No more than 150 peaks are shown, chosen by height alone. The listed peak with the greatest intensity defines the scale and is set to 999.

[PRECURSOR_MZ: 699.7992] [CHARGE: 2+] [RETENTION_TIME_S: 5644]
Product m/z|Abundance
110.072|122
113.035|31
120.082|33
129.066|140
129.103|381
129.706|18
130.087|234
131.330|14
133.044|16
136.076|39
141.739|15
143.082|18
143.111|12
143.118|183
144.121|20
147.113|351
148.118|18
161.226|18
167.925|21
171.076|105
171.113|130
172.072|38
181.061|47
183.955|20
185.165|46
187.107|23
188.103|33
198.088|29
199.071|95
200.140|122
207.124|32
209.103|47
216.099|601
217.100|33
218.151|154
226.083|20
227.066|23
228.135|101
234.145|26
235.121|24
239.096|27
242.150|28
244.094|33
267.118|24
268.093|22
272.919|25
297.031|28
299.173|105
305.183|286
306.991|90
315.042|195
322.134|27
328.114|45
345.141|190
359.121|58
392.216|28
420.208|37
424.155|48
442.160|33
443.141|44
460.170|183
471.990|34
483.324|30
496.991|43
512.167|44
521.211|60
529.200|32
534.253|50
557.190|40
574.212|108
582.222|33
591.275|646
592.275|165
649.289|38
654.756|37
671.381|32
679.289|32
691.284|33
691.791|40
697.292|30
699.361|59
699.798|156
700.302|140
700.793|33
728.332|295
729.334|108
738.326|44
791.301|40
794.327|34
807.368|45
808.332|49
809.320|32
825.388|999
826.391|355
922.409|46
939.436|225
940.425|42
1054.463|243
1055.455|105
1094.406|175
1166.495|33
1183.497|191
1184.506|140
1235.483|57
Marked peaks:
147.113,y1 +K
218.151,y2 +A
305.183,y3 +S
420.208,y4 +D
534.253,y5 +N
591.275,y6 +G
728.332,y7 +H
825.388,y8 +P
939.436,y9 +N
1054.463,y10 +D
1183.497,y11 +E
216.099,b2 +TN
345.141,b3 +E
460.170,b4 +D
574.212,b5 +N
808.332,b7 +PH
1094.406,b10 +GND
129.103,y1-H2O
130.087,y1-NH3
200.140,y2-H2O
807.368,y8-H2O
922.409,y9-NH3
198.088,b2-H2O
199.071,b2-NH3
328.114,b3-NH3
442.160,b4-H2O
443.141,b4-NH3
557.190,b5-NH3
791.301,b7-NH3
582.222,b11-H2O++
188.103,a2
691.284,prec-NH3++
699.798,prec++
172.072,internal GN
207.124,internal PH-CO
226.083,internal NE-H2O
235.121,internal PH
244.094,internal NE
359.121,internal NED
521.211,internal PHGND
110.072,immonium H
148.118,y1 iso1
217.100,b2 iso1
592.275,y6 iso1
691.791,prec-NH3++ iso1
700.302,prec++ iso1
729.334,y7 iso1
826.391,y8 iso1
1184.506,y11 iso1
Peptide: TNEDNPHGNDSAK
Certainty: 99%
Mods: none; Calculated monoisotopic mass: 1397.5807 Da; Bond coverage: 11 of 12; Observed mass: 1397.584 Da; Residues the ladder does not order: T1-N2

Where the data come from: Taxonomy: Homo sapiens. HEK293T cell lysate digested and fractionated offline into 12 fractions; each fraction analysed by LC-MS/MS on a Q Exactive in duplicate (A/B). Experimental condition: strain: HEK293T; material: cells; method: Q Exactive, data-dependent MS/MS. Fragmentation = HCD.